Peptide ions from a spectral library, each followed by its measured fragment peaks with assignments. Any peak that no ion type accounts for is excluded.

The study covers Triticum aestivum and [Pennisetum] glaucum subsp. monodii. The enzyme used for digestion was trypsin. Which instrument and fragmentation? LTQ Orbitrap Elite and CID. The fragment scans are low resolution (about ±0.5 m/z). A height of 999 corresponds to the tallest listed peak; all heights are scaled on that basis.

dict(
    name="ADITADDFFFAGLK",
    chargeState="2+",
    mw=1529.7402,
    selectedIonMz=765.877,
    mz=np.array([317.26, 388.24, 401.27, 454.25, 535.34, 587.19, 616.40, 672.81, 682.42, 702.41, 703.60, 730.50, 829.35, 830.38, 849.49, 944.49, 945.53, 1059.50, 1060.63, 1130.57, 1131.66, 1214.58, 1231.61, 1232.63]),
    RelativeIntensity=np.array([128, 115, 214, 123, 253, 87, 95, 251, 553, 160, 93, 149, 261, 119, 89, 333, 219, 999, 479, 810, 392, 126, 454, 393]),
    annotation=["y3+", "y4+", "b4+", "b5-H2O+", "y5+", "b6+", "y11++", "y12++", "y6+", "b7+", "b7+ 13C", "y13++", "y7+", "y7+ 13C", "b8+", "y8+", "y8+ 13C", "y9+", "y9+ 13C", "y10+", "y10+ 13C", "b11+", "y11+", "y11+ 13C"]
)
P(correct): 0.99

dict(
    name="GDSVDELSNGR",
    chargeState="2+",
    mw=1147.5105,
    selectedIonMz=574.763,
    mz=np.array([242.10, 260.09, 341.15, 346.25, 359.31, 433.29, 434.31, 474.28, 546.34, 585.42, 675.47, 676.66, 698.43, 716.39, 772.42, 790.47, 791.49, 889.52]),
    RelativeIntensity=np.array([63, 93, 167, 214, 74, 696, 122, 67, 435, 69, 366, 117, 168, 171, 115, 999, 269, 100]),
    annotation=["b3-H2O+", "b3+", "b4-H2O+", "y3+", "b4+", "y4+", "y4+ 13C", "b5+", "y5+", "b6-H2O+", "y6+", "y6+ 13C", "b7-H2O+", "b7+", "y7-H2O+", "y7+", "y7+ 13C", "y8+"]
)
P(correct): 0.99

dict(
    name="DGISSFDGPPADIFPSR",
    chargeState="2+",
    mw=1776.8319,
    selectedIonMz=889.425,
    mz=np.array([359.27, 619.30, 734.49, 746.95, 805.69, 902.59, 999.61, 1000.68, 1056.59, 1057.71, 1171.58, 1254.52, 1272.75, 1419.81]),
    RelativeIntensity=np.array([753, 247, 331, 248, 194, 205, 999, 635, 672, 284, 269, 229, 687, 437]),
    annotation=["y3+", "y5+", "y6+", "y14++", "y7+", "y8+", "y9+", "y9+ 13C", "y10+", "y10+ 13C", "y11+", "b13-H2O+", "b13+", "b14+"]
)
P(correct): 0.99

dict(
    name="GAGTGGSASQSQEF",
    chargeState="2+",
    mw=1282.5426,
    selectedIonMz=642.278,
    mz=np.array([405.20, 423.20, 470.28, 488.12, 510.28, 511.21, 725.31, 756.34, 774.40, 796.37, 843.45, 940.57, 971.48, 972.34, 989.53, 997.35, 998.53, 1100.48, 1118.52, 1119.63]),
    RelativeIntensity=np.array([181, 153, 120, 157, 370, 169, 833, 789, 999, 223, 215, 108, 557, 148, 798, 265, 150, 181, 735, 196]),
    annotation=["y3-H2O+", "y3+", "b7-H2O+", "b7+", "y4+", "y4+ 13C", "y6+", "b10-H2O+", "b10+", "y7+", "b11-H2O+", "y9+", "b12-H2O+", "b12-H2O+ 13C", "b12+", "y10+", "y10+ 13C", "b13-H2O+", "b13+", "b13+ 13C"]
)
P(correct): 0.99